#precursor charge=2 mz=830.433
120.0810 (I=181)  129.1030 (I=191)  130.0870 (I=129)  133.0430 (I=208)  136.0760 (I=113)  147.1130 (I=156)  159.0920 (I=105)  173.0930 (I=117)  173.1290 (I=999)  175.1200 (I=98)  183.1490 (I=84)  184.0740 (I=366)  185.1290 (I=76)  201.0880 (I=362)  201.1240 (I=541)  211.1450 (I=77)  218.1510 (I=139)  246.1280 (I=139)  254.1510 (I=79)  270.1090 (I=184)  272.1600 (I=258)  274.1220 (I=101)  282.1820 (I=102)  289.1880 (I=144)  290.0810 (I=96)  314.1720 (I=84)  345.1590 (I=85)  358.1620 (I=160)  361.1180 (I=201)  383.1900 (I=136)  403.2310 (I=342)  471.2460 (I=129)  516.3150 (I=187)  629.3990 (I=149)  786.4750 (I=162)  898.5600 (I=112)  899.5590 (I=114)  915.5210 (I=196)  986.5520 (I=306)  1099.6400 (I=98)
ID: SIAEC(+57.02)LAE(+14.02)E(+14.02)LINAAK - 0.85; else anything else - 0.15
Source protein: Small ribosomal subunit protein uS7 (rps-5, Q7RVI1)
Protein positions: 177-191
Residues whose order the peaks leave open: S1-I2, E4-C5
Marked peaks: a2+ at 173.13 | b2+ at 201.12 | int(AE) at 201.09 | y4+ at 403.23 | y9+ at 986.55 | b3+ at 272.16 | Imm-C(cam) at 133.04 | int(AEC(+57.02)) at 361.12 | y8+ at 915.52 | y1-H2O+ at 129.10 | y5+ at 516.32 | int(AE(+14.02)E(+14.02)) at 358.16 | y1+ at 147.11 | y6+ at 629.40 | y3+ at 289.19 | y2+ at 218.15 | int(C(+57.02)L-CO) at 246.13 | b4-H2O+ at 383.19 | y1-NH3+ at 130.09 | int(LAE(+14.02)E(+14.02)) at 471.25 | int(AE-CO) at 173.09 | int(C(+57.02)L) at 274.12 | y10+ at 1099.64 | int(EC(+57.02)) at 290.08 | int(C(+57.02)LA) at 345.16 | int(IAE) at 314.17 | b3-H2O+ at 254.15 | int(IA) at 185.13

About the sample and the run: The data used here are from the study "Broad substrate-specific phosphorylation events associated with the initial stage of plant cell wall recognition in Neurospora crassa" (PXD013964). The specimen is from Neurospora crassa. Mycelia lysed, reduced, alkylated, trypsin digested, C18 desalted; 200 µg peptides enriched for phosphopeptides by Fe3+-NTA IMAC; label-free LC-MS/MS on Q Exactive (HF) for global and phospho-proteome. Experimental condition: strain: FGSC 2489; genotype: wild type; medium: Vogel's salts, pre-grown on 2% sucrose; treatment: D-galacturonic acid + L-rhamnose; dose: 1 mM each; time: 2 minute. Peptides were generated by digestion with trypsin.